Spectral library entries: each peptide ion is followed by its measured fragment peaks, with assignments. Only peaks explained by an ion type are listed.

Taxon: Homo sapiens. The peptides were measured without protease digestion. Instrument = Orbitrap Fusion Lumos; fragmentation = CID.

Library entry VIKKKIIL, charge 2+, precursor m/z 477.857
185.165 31 a2
213.159 15 b2
371.779 35 y6^2+
412.309 100 b7^2+
428.322 17 y7^2+
614.460 21 y5
742.553 45 y6
How sure: fairly confident, 95%

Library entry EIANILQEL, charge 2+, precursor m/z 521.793
243.134 34 b2
261.144 16 y2
371.192 11 y3-H2O
389.202 48 y3
428.213 12 b4
484.276 6 y4-H2O
502.287 100 y4
524.271 6 b5-NH3
541.297 85 b5
615.372 12 y5
637.355 14 b6-NH3
654.382 50 b6
729.416 7 y6
765.416 21 b7-NH3
782.440 45 b7
893.471 14 b8-H2O
894.459 11 b8-NH3
911.484 47 b8
How sure: fairly confident, 90%
Other candidates: AVEIQIQEL	doubtful, 5%

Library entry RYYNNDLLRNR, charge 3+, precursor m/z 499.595
175.119 5 y1
289.161 5 y2
320.171 6 b2
327.705 13 y5-NH3^2+
336.218 100 y5^2+
428.236 14 y3-NH3
483.233 8 b3
541.319 27 y4-NH3
589.302 9 y9^2+
597.276 6 b4
604.810 5 b9^2+
605.311 5 b9^2+ iso1
654.403 6 y5-NH3
661.834 11 b10^2+
662.328 18 y10-NH3^2+
670.838 34 y10^2+
809.321 17 b6-NH3
826.347 65 b6
How sure: confident, 99%

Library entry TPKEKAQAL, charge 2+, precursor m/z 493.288
199.107 5 b2
203.139 6 y2
309.192 4 b3-H2O
313.186 4 y3-H2O
327.202 3 b3
383.707 14 b7-NH3^2+
385.723 28 y7-NH3^2+
392.220 4 b7^2+
394.236 100 y7^2+
418.734 9 b8-H2O^2+
419.226 15 b8-NH3^2+
427.739 34 b8^2+
433.757 4 y8-H2O^2+
442.763 24 y8^2+
456.245 5 b4
530.329 10 y5
584.338 3 b5
637.365 5 b6-H2O
641.361 4 y6-H2O
655.375 4 b6
659.371 25 y6
783.436 6 b7
787.465 18 y7
How sure: confident, 99%

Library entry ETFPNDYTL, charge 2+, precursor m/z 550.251
233.149 23 y2
360.156 24 b3-H2O
396.212 50 y3
589.265 8 b5
704.282 24 b6
704.327 46 y6-H2O
722.334 40 y6
867.349 70 b7
950.388 17 b8-H2O
968.396 100 b8
How sure: confident, 99%

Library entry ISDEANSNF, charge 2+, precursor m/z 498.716
166.086 14 y1
202.082 7 int NS
280.128 6 y2
350.134 8 y3-NH3
367.160 79 y3
445.192 27 b4
464.176 11 y4-NH3
481.201 58 y4
516.229 37 b5
535.214 11 y5-NH3
552.241 16 y5
613.246 17 b6-NH3
630.272 100 b6
717.305 8 b7
796.313 5 y7
814.321 24 b8-NH3
831.348 32 b8
How sure: confident, 99%